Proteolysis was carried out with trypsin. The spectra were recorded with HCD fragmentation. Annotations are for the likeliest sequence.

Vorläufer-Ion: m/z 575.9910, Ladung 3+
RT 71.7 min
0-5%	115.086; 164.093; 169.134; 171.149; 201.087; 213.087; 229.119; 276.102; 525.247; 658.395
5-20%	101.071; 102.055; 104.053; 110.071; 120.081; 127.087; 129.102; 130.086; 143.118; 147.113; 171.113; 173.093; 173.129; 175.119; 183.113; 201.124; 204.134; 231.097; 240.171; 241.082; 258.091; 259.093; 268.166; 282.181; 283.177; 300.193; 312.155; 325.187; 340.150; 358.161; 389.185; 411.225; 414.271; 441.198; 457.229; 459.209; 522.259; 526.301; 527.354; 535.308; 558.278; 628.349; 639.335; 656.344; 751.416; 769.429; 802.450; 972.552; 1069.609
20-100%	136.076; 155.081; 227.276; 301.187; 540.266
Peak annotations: 147.113: y1 +K, 204.134: y2 +G, 301.187: y3 +P, 414.271: y4 +L, 527.354: y5 +L, 658.395: y6 +M, 802.450: y8 +GS, 972.552: y10 +GL, 1069.609: y11 +P, 535.308: y11^2, 259.093: b2 +EE, 358.161: b3 +V, 457.229: b4 +V, 558.278: b5 +T, 129.102: y1-18, 130.086: y1-17, 283.177: y3-18, 526.301: y11-18^2, 241.082: b2-18, 340.150: b3-18, 540.266: b5-18, 639.335: b6-18, 102.055: a1, 231.097: a2, 127.087: internal PG-28, 143.118: internal GL-28, 155.081: internal PG, 171.113: internal GL, 173.129: internal VT-28, 183.113: internal VT-18, 201.124: internal VT, 229.119: internal EV, 258.091: internal GSM-18, 268.166: internal PGL, 276.102: internal GSM, 282.181: internal VVT-18, 300.193: internal VVT, 325.187: internal PGLG, 389.185: internal LGSM, 104.053: immonium M
Peptide candidates:
1. EEVVTVPGLGSMLLPGK (confidence 90%)
Chemical formula: C77H132N18O24S; Monoisotopic mass: 1724.9383 Da; Matched intensity: 72%; Precursor neutral mass: 1724.951 Da